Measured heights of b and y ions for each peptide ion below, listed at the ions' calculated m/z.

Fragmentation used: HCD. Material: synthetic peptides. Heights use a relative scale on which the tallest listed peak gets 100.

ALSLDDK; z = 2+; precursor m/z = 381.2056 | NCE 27
[
147.113:7 y1
185.128:21 b2
262.140:29 y2
272.160:2 b3
289.145:1 y5²⁺
345.687:1 y6²⁺
377.167:19 y3
490.251:8 y4
577.283:100 y5
615.298:1 b6
690.367:7 y6
]

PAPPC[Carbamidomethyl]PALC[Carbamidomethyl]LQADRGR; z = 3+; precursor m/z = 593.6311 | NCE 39
[
169.097:23 b2
175.119:15 y1
194.624:6 y3²⁺
232.140:7 y2
266.150:1 b3
388.242:17 y3
408.228:3 y7²⁺
488.243:5 y8²⁺
503.268:1 y4
523.233:3 b5
544.785:9 y9²⁺
574.306:1 y5
580.304:11 y10²⁺
628.830:100 y11²⁺
691.323:2 b7
702.364:2 y6
708.845:36 y12²⁺
757.372:52 y13²⁺
805.898:9 y14²⁺
841.417:3 y15²⁺
975.479:3 y8
1088.563:2 y9
1256.653:3 y11
]

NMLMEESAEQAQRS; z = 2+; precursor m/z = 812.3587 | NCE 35
[
246.091:100 b2
359.175:80 b3
390.210:15 y3
461.247:34 y4
589.305:20 y5
718.348:25 y6
789.385:30 y7
876.417:60 y8
1005.460:57 y9
1134.502:65 y10
1265.543:76 y11
1378.627:18 y12
]

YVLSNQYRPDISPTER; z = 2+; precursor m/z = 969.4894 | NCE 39
[
175.119:95 y1
263.139:77 b2
304.162:8 y2
376.223:10 b3
502.262:23 y4
577.298:2 b5
589.294:22 y5
617.315:2 y10²⁺
681.344:3 y11²⁺
702.378:100 y6
705.357:4 b6
817.405:4 y7
914.458:66 y8
1024.521:14 b8
1236.601:68 b10
1349.685:7 b11
1436.717:4 b12
1763.860:3 b15
]

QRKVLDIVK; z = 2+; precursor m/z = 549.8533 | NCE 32
[
147.113:100 y1
246.181:51 y2
285.167:6 b2
359.265:27 y3
370.724:29 b6²⁺
413.262:41 b3
427.266:29 b7²⁺
474.292:6 y4
476.801:21 b8²⁺
485.824:4 y8²⁺
512.330:8 b4
587.376:3 y5
625.414:12 b5
740.441:97 b6
814.540:3 y7
853.525:49 b7
952.594:54 b8
]

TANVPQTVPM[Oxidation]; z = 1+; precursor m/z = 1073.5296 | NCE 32
[
166.053:4 y1
173.092:4 b2
263.106:100 y2
287.135:40 b3
362.174:11 y3
386.203:35 b4
463.222:4 y4
483.256:8 b5
611.315:6 b6
688.333:39 y6
712.362:45 b7
787.402:2 y7
811.431:53 b8
]

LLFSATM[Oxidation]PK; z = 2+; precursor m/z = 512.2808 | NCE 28
[
147.113:2 y1
227.175:35 b2
244.166:7 y2
374.244:2 b3
391.201:3 y3
399.197:9 y7²⁺
455.739:1 y8²⁺
492.249:7 y4
563.286:16 y5
650.318:42 y6
780.396:1 b7
797.386:100 y7
910.470:9 y8
]

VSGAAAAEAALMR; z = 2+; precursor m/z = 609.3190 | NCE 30
[
175.119:15 y1
187.108:21 b2
244.129:18 b3
306.159:7 y2
315.166:19 b4
386.203:13 b5
419.243:10 y3
457.241:10 b6
490.281:15 y4
528.278:3 b7
559.785:2 y12²⁺
561.318:33 y5
690.360:48 y6
761.397:95 y7
832.435:100 y8
903.472:70 y9
974.509:13 y10
1031.530:38 y11
1118.562:23 y12
]

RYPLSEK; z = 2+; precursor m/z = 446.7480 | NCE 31
[
147.113:86 y1
276.155:14 y2
309.174:2 b5²⁺
320.172:25 b2
363.187:21 y3
373.695:1 b6²⁺
417.224:5 b3
476.271:2 y4
530.309:54 b4
573.324:10 y5
617.341:57 b5
736.388:2 y6
746.383:100 b6
]

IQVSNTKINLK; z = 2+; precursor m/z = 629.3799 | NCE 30
[
147.113:25 y1
242.150:100 b2
260.197:11 y2
341.218:22 b3
374.240:10 y3
487.324:5 y4
508.809:25 y9²⁺
572.838:25 y10²⁺
716.466:10 y6
830.509:15 y7
917.541:38 y8
998.563:5 b9
1016.610:62 y9
]

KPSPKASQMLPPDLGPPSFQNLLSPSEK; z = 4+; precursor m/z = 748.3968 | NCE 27
[
147.113:13 y1
157.097:5 b3²⁺
226.155:5 b2
363.187:7 y3
410.240:13 b4
460.240:100 y4
478.255:4 b9²⁺
508.275:9 y9²⁺
534.797:14 b10²⁺
547.272:96 y5
548.964:7 b16³⁺
583.324:13 b11²⁺
625.325:8 y11²⁺
660.356:83 y6
689.363:34 b13²⁺
722.378:64 y13²⁺
740.049:11 b21³⁺
745.905:13 b14²⁺
773.440:21 y7
774.416:89 b15²⁺
844.449:8 b24³⁺
871.469:14 b17²⁺
887.483:43 y8
988.519:14 b19²⁺
1015.542:14 y9
1068.587:16 b10
1109.570:13 b21²⁺
1162.610:11 y10
1346.695:25 y12
]